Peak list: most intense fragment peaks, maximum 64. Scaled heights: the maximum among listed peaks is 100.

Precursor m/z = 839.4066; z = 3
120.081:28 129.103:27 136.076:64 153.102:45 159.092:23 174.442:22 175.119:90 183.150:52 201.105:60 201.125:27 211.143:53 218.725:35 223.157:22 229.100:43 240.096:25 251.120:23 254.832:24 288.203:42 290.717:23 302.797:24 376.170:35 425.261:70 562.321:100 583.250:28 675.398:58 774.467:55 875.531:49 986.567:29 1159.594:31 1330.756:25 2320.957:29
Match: LPMFYNMTEEEQQTVIHHIR
ID confidence: fairly confident, 90%
PTMs: none
Elemental formula: C111H170N30O33S2
Precursor error: -0.3 ppm
Matched intensity: 68%
Bonds covered: 8 of 19
From protein: dTDP-4-amino-4,6-dideoxygalactose transaminase (rffA, B4F1W4)
Measured neutral mass: 2515.198 Da
Annotation: 175.12 -> y1, 288.20 -> y2, 425.26 -> y3, 562.32 -> y4, 675.40 -> y5, 774.47 -> y6, 875.53 -> y7, 211.14 -> b2, 986.57 -> y8-NH3, 183.15 -> a2, 201.11 -> internal-PM-CO, 201.13 -> internal-TV, 229.10 -> internal-PM, 376.17 -> internal-PMF, 120.08 -> Imm-F, 136.08 -> Imm-Y

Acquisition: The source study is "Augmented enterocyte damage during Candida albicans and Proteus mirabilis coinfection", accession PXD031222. Organisms in this study: Candida albicans and Proteus mirabilis HI4320. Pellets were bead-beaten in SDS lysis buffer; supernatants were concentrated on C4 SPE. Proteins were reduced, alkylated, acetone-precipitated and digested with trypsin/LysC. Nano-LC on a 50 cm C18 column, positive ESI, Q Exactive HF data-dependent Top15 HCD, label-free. Proteolytic enzyme: trypsin. Instrument of acquisition: Q Exactive HF.